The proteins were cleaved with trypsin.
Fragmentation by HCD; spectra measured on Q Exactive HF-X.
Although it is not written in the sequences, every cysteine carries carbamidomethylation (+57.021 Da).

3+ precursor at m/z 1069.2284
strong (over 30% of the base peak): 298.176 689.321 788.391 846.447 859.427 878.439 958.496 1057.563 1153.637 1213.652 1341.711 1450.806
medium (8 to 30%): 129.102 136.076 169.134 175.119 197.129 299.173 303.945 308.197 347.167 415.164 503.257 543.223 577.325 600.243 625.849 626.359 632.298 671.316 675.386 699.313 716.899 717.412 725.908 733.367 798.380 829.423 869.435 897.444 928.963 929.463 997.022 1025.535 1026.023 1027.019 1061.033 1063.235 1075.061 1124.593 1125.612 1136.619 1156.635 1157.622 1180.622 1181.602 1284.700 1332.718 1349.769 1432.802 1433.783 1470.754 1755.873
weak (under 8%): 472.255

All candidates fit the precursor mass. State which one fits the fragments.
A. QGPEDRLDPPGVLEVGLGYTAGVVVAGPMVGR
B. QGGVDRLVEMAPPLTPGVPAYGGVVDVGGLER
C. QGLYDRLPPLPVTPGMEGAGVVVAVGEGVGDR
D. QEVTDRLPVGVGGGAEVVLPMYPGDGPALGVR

Answer: C, QGLYDRLPPLPVTPGMEGAGVVVAVGEGVGDR. The number of matched b and y ions is 4 for A, 6 for B, 34 for C and 1 for D.

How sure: 0.99
Fragment matches: {"175.119": "y(1)", "347.167": "y(3)", "503.257": "y(5)", "632.298": "y(6)", "689.321": "y(7)", "788.391": "y(8)", "859.427": "y(9)", "958.496": "y(10)", "1057.563": "y(11)", "1156.635": "y(12)", "1213.652": "y(13)", "1284.700": "y(14)", "1341.711": "y(15)", "1470.754": "y(16)", "1755.873": "y(19)", "878.439": "y(19)++", "928.963": "y(20)++", "1027.019": "y(22)++", "1180.622": "y(25)++", "299.173": "b(3)", "733.367": "b(6)", "846.447": "b(7)", "472.255": "b(8)++", "1153.637": "b(10)", "577.325": "b(10)++", "625.849": "b(11)++", "1349.769": "b(12)", "675.386": "b(12)++", "1450.806": "b(13)", "725.908": "b(13)++", "997.022": "b(19)++", "1025.535": "b(20)++", "1075.061": "b(21)++", "1124.593": "b(22)++", "671.316": "y(7)-H2O", "869.435": "y(19)-H2O++", "829.423": "b(7)-NH3", "1136.619": "b(10)-NH3", "1432.802": "b(13)-H2O", "1433.783": "b(13)-NH3", "716.899": "b(13)-H2O++", "1063.235": "precursor-H2O+++", "169.134": "int(PV-CO)", "197.129": "int(PV)", "298.176": "int(PVT)", "308.197": "int(LPP)", "415.164": "int(PGME)", "543.223": "int(PGMEGA)", "136.076": "imm. Y", "929.463": "y(20)++ iso1"}